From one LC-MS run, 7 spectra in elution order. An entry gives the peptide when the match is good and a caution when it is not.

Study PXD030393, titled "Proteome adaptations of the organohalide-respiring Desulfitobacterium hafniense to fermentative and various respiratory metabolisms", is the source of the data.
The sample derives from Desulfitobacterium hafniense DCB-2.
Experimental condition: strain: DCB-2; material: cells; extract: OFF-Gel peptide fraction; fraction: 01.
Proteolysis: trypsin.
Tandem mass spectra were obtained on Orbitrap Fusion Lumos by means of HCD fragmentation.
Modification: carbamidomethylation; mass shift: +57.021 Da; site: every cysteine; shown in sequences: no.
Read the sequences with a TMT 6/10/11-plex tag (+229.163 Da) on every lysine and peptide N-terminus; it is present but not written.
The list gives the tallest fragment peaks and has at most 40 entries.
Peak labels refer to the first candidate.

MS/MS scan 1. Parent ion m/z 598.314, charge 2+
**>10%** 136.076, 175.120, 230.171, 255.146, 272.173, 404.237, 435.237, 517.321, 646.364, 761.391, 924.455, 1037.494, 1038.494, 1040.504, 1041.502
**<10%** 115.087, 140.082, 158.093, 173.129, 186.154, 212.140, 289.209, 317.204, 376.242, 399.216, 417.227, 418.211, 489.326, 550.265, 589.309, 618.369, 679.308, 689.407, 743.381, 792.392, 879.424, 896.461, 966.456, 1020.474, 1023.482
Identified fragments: 136.08: imm(Y), 158.09: y1-NH3, 175.12: y1, 230.17: intact tag, 255.15: y2-NH3, 272.17: y2, 289.21: a1, 317.20: b1, 376.24: a2, 404.24: b2, 417.23: y3-H2O, 418.21: y3-NH3, 435.24: y3, 489.33: a3, 517.32: b3, 550.27: y4, 589.31: p-H2O^2, 618.37: a4, 646.36: b4, 679.31: y5, 743.38: b5-H2O, 761.39: b5, 792.39: y6, 879.42: y7, 896.46: a6, 924.46: b6
Suggested sequence: SSIEDYPR (prob. 0.99)
Bond coverage: 7 of 7
Protein match: Putative cell wall binding repeat 2-containing protein (Dhaf_4506, B8FWK9)
Protein positions: 564-571
Neutral mass: 1194.613 Da

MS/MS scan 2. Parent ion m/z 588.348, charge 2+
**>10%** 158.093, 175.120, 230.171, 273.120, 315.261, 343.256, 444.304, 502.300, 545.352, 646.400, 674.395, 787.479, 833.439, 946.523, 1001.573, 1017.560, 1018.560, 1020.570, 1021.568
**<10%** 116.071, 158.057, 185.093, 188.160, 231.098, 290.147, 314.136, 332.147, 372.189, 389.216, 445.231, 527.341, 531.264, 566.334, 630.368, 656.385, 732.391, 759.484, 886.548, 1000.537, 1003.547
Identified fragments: 158.09: y1-NH3, 175.12: y1, 230.17: intact tag, 231.10: internal TE, 273.12: y2-NH3, 290.15: y2, 314.14: internal TTE-H2O, 315.26: a1, 332.15: internal TTE, 343.26: b1, 372.19: y3-NH3, 389.22: y3, 444.30: b2, 445.23: internal TTEI, 502.30: y4, 527.34: b3-H2O, 545.35: b3, 646.40: a4, 656.39: b4-H2O, 674.40: b4, 732.39: y6, 759.48: a5, 787.48: b5, 833.44: y7, 886.55: b6, 1001.57: b7
Suggested sequence: ITTEIVDR (prob. 0.99)
Bond coverage: 7 of 7
Protein match: Phosphate transport regulator (Dhaf_4359, B8FVG2)
Protein positions: 56-63
Neutral mass: 1174.681 Da

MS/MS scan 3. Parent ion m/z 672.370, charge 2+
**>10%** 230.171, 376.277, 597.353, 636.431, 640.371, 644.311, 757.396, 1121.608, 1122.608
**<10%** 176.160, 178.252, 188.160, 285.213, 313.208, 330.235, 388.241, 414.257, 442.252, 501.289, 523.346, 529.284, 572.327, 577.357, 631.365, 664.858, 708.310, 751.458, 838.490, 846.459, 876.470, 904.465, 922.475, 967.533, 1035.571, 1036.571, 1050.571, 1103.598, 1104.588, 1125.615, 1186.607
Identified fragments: 230.17: intact tag, 376.28: y1, 442.25: b2-CH4SO, 523.35: y2, 529.28: b3-CH4SO, 636.43: y3, 640.37: p-CH4SO^2, 644.31: b4-CH4SO, 708.31: b4, 751.46: y4, 757.40: b5-CH4SO, 838.49: y5, 904.47: b6-CH4SO, 967.53: y6
Suggested sequence: M[Oxidation]ESDLFK (prob. 0.99)
Bond coverage: 6 of 6
Protein match: Phosphoribosylamine--glycine ligase (purD, B8FP07)
Protein positions: 299-305
Neutral mass: 1342.725 Da

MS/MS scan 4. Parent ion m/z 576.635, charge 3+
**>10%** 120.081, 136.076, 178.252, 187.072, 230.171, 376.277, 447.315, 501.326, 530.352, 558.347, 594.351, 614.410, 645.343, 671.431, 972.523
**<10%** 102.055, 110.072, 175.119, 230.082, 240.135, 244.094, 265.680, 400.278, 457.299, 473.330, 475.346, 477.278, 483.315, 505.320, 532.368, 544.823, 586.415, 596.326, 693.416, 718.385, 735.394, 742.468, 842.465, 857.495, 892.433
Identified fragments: 102.06: imm(E), 175.12: y1, 230.17: intact tag
Suggested sequence: LEPGEEPLVCAER (prob. 0.60)
Neutral mass: 1726.883 Da

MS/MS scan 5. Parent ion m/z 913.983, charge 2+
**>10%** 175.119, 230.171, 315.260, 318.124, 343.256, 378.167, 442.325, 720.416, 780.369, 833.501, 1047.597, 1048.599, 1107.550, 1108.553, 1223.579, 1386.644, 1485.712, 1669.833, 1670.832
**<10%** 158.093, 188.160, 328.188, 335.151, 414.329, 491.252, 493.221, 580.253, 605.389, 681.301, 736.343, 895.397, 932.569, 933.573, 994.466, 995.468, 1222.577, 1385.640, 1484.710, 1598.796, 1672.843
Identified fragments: 158.09: y1-NH3, 175.12: y1, 230.17: intact tag, 315.26: a1, 318.12: y2-NH3, 328.19: internal DIV, 335.15: y2, 343.26: b1, 378.17: internal VYD, 414.33: a2, 442.33: b2, 491.25: internal VYDI, 493.22: y4, 580.25: y5, 605.39: b3, 681.30: y6, 720.42: b4, 780.37: y7, 833.50: b5, 895.40: y8, 932.57: b6, 933.57: b6 isotope, 994.47: y9, 995.47: y9 isotope, 1047.60: b7, 1048.60: b7 isotope, 1107.55: y10, 1222.58: y11, 1385.64: y12, 1484.71: y13
Suggested sequence: IVYDIVDVTSGTCR (prob. 0.99)
Bond coverage: 12 of 13
Protein match: Septum site-determining protein MinD (Dhaf_4346, B8FUT1)
Protein positions: 56-69
Neutral mass: 1825.951 Da

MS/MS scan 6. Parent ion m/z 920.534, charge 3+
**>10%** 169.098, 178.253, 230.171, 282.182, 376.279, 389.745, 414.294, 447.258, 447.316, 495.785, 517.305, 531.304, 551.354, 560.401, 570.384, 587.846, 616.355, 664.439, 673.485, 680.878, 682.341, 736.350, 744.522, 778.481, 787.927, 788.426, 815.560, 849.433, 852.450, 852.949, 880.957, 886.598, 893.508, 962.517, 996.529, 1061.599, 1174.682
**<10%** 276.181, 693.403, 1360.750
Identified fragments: 169.10: internal PA, 230.17: intact tag, 276.18: b3^2, 282.18: internal PAL, 376.28: y1, 389.75: b5^2, 414.29: b2, 447.26: b6^2, 447.32: y2, 495.79: b7^2, 531.30: b8^2, 551.35: b3, 560.40: y3, 587.85: b9^2, 616.36: b10^2, 664.44: b4, 673.49: y4, 680.88: b11^2, 744.52: y5, 778.48: b5, 787.93: b13^2, 788.43: b13^2 isotope, 815.56: y6, 852.45: b14^2, 852.95: b14^2 isotope, 880.96: b15^2, 886.60: y7, 893.51: b6, 1061.60: b8, 1174.68: b9, 1360.75: b11
Suggested sequence: AIHINDPALGEVDEGIAAAILAK (prob. 0.99)
Bond coverage: 20 of 22
Protein match: Electron transfer flavoprotein subunit beta (Dhaf_2862, B8FXG6)
Protein positions: 81-103
Neutral mass: 2758.580 Da

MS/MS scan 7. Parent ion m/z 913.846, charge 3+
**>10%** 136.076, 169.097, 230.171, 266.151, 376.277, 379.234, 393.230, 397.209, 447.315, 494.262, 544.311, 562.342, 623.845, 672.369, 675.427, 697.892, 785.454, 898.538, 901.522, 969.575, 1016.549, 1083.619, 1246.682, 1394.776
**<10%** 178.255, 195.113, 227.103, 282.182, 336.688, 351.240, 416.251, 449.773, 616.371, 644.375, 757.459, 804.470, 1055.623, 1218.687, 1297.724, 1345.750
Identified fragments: 136.08: imm(Y), 169.10: internal PA, 195.11: internal PP, 227.10: internal PE, 230.17: intact tag, 266.15: internal PPA, 282.18: internal PAL, 376.28: y1, 379.23: internal PPAL, 397.21: internal PALD, 416.25: b1, 447.32: y2, 494.26: internal PPALD, 544.31: b2, 562.34: y3, 644.38: a3, 672.37: b3, 675.43: y4, 697.89: y11^2, 757.46: a4, 785.45: b4, 804.47: y5, 898.54: b5, 901.52: y6, 969.58: b6, 1016.55: y7, 1055.62: a7, 1083.62: b7, 1218.69: a8, 1246.68: b8, 1297.72: y10, 1345.75: b9, 1394.78: y11
Suggested sequence: WQQILANYVPPALDPEIDAK (prob. 0.99)
Bond coverage: 17 of 19
Protein match: Glycine betaine methyltransferase (mtgB, Q24SP7)
Protein positions: 445-464
Neutral mass: 2738.516 Da